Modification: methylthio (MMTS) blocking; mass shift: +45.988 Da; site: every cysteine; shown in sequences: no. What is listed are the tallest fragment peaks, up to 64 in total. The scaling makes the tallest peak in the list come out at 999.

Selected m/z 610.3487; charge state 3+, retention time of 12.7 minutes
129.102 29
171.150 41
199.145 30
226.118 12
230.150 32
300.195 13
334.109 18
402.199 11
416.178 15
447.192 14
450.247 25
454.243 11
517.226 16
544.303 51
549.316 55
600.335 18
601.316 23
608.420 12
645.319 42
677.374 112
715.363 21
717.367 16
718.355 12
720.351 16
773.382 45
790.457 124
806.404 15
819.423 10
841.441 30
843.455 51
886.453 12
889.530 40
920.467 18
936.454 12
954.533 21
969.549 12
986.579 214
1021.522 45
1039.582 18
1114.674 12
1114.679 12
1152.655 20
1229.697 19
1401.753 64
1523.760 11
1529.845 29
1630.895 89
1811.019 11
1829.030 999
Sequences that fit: {"VVTKGDDKPVIQVQFR": "very high"}
Modified residues: none; Formula: C82H137N23O24; Mass error: +2.0 ppm; Protein match: Heat shock 70 kDa protein 4 (P11145); Protein positions: 94-109; Species: Trypanosoma brucei
Fragment assignments:
y3+: 450.247
y4+: 549.316
y5+: 677.374
y6+: 790.457
y7+: 889.530
y8+: 986.579
y9+: 1114.674
y10+: 1229.697
y12+: 1401.753
y13+: 1529.845
y14+: 1630.895
y14+++: 544.303
b2+: 199.145
b3+: 300.195
b6+: 600.335
b7+: 715.363
b8+: 843.455
b10+: 1039.582
b11+: 1152.655
y8-NH3+: 969.549
a2+: 171.150
precursor+: 1829.030
int TKGD: 402.199
int KGDD: 416.178

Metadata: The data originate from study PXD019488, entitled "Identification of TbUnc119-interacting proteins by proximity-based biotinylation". Sample source (organism): Trypanosoma brucei. Conditions of this sample: strain: procyclic form; material: cells; genotype: N-terminal BioID2 fusion of TbUnc119 (3HA-BioID2-TbUnc119), cumate-inducible; treatment: proximity biotinylation bait: TbUnc119; extract: streptavidin affinity-purified biotinylated proteins, on-bead trypsin digest. Peptides were generated by digestion with trypsin. The instrument was TripleTOF 5600.